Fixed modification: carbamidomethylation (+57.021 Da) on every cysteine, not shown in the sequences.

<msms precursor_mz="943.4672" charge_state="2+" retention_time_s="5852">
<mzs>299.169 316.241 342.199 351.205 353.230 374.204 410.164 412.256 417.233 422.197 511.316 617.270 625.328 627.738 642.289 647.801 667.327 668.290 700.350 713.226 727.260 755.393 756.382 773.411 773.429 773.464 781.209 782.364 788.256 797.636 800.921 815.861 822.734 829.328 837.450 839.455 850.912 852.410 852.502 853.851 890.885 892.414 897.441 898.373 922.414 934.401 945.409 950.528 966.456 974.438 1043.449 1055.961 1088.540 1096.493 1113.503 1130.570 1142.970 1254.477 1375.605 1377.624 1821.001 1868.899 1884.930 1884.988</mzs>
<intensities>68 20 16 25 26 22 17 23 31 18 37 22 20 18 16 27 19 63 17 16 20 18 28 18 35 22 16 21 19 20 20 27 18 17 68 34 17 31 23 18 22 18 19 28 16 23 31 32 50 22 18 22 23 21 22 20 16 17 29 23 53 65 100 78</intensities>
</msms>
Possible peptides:
#1 GQILVDFFNALSDATM[Oxidation]K: 0.90
Formula: C84H132N20O27S
Monoisotopic mass: 1884.9292 Da
Mass error: -4.9 ppm
Explained intensity: 25%
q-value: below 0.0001
Protein match: Excitatory amino acid transporter 3 (SLC1A1, Q95135)
Protein positions: 233-249
Order not shown by the fragments: G1-Q2, D6-F7, A10-L11, S12-K17
Peak annotations: 668.290 [y6], 852.410 [y8], 966.456 [y9], 1113.503 [y10], 1375.605 [y12], 850.912 [y15^2+], 299.169 [b3], 412.256 [b4], 511.316 [b5], 773.411 [b7], 1096.493 [y10-NH3], 755.393 [b7-H2O], 756.382 [b7-NH3], 1088.540 [b10-NH3]

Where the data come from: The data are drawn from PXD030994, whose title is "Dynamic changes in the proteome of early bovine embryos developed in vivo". Sample from Bos taurus. Recorded for this sample: strain: Holstein (donor dams); material: pooled embryos; setting: developed in vivo; time: blastocyst. Proteins were digested with trypsin. Spectra from timsTOF Pro.